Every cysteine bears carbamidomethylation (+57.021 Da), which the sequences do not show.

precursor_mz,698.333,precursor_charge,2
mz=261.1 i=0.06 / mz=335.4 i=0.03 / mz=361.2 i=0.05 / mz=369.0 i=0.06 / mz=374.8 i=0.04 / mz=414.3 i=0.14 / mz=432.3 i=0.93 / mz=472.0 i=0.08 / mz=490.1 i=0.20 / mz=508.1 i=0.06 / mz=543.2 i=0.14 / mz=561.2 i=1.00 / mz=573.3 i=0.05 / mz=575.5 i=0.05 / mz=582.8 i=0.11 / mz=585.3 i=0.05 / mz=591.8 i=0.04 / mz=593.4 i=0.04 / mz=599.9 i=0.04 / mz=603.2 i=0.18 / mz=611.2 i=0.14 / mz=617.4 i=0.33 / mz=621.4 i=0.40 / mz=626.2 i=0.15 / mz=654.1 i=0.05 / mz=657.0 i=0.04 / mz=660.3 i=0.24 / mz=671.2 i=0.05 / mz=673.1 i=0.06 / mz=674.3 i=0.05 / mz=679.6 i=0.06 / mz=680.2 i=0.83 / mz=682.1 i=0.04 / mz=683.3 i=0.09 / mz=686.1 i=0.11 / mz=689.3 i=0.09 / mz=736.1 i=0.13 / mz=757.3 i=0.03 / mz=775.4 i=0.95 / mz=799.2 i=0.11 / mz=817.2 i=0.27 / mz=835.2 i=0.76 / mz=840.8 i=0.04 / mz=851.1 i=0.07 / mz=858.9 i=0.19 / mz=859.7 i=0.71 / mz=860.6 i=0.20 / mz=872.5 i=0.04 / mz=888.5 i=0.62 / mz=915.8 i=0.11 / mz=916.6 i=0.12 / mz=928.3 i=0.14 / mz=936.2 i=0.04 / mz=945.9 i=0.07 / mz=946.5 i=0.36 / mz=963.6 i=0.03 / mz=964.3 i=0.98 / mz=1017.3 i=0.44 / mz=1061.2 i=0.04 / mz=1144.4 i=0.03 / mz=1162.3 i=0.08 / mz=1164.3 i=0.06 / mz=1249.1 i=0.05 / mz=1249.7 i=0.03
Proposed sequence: GSSFEIDVEPTSK (high)
Chemical formula: C60H94N14O24 | Matched intensity: 66% | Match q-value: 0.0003 | From protein: Ubiquitin receptor RAD23 (Os08g0430200, Q6ZKC1) | Position in protein: 10-22 | Taxon: Oryza sativa | Precursor neutral mass: 1394.651 Da | Residues whose order the peaks leave open: G1-S2
Explained peaks: y3 +TSK (335.4), y4 +P (432.3), y5 +E (561.2), y6 +V (660.3), y7 +D (775.4), y8 +I (888.5), y9 +E (1017.3), y10²⁺ +F (582.8), y11²⁺ +S (626.2), b5 (508.1), b6 +I (621.4), b7 +D (736.1), b8 +V (835.2), b9 +E (964.3), b10 +P (1061.2), b11 +T (1162.3), b12 +S (1249.7), y4-H2O (414.3), y5-H2O (543.2), y7-H2O (757.3), b4-H2O (361.2), b5-H2O (490.1), b6-H2O (603.2), b8-H2O (817.2), b9-H2O (946.5), b11-H2O (1144.4), parent-H2O²⁺ (689.3)

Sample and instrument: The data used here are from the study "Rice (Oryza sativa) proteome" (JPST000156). Derived from Oryza sativa. Sample details: material: undifferentiated cultured cells; extract: tryptic digest; fraction: IEF fraction 1. Proteins were cut into peptides with trypsin. These spectra were measured on LTQ Orbitrap. Expect fragment mass errors of up to 0.5 m/z.